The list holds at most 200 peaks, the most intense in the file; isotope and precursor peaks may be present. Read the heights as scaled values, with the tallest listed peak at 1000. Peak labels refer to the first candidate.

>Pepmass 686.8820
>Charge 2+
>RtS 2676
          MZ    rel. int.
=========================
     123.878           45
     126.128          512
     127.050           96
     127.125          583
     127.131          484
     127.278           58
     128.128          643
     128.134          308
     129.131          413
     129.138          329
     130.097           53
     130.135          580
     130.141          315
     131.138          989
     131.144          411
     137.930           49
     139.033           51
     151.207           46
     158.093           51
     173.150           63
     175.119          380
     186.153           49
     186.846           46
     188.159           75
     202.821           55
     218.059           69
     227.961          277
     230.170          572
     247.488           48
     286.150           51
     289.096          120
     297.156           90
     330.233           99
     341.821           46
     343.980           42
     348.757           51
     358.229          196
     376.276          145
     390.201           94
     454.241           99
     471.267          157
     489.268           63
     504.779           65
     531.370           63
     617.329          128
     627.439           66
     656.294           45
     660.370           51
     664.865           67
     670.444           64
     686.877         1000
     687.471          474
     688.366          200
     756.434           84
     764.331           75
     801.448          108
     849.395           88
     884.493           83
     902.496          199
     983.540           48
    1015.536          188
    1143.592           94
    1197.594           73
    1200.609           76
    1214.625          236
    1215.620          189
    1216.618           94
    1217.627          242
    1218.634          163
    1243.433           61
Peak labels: 175.12 (y1) | 471.27 (y4) | 756.43 (y7) | 884.49 (y8) | 1015.54 (y9) | 358.23 (b1) | 489.27 (b2) | 617.33 (b3) | 801.45 (b5) | 902.50 (b6) | 158.09 (y1-NH3) | 286.15 (y2-NH3) | 454.24 (y4-NH3) | 330.23 (a1) | 686.88 (parent^2) | 297.16 (int PAQ) | 230.17 (tag ion) | 126.13 (reporter ion) | 127.13 (reporter ion) | 127.13 (reporter ion) | 128.13 (reporter ion) | 128.13 (reporter ion) | 129.13 (reporter ion) | 129.14 (reporter ion) | 130.14 (reporter ion) | 130.14 (reporter ion) | 131.14 (reporter ion) | 131.14 (reporter ion)
Proposed peptide: [TMT6plex]-QMQALTPAQR - confident, 99%
Molecular formula: C55[13C]4H102N17[15N]O17S; Calculated monoisotopic mass: 1371.7496 Da; Mass error: -0.1 ppm; Backbone bonds with an ion: 6 of 9; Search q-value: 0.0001; Species: Drosophila melanogaster; Measured neutral mass: 1371.749 Da

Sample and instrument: Organism of origin: Drosophila melanogaster. Experimental condition: material: embryos; time: 18-24 h after egg laying; extract: anti-HA immunoprecipitation; mixed conditions: BRWD3-HA IP and Oregon-R control IP, 3 replicates each. Protease for the digest: trypsin. Instrument and fragmentation method: Orbitrap Fusion, HCD.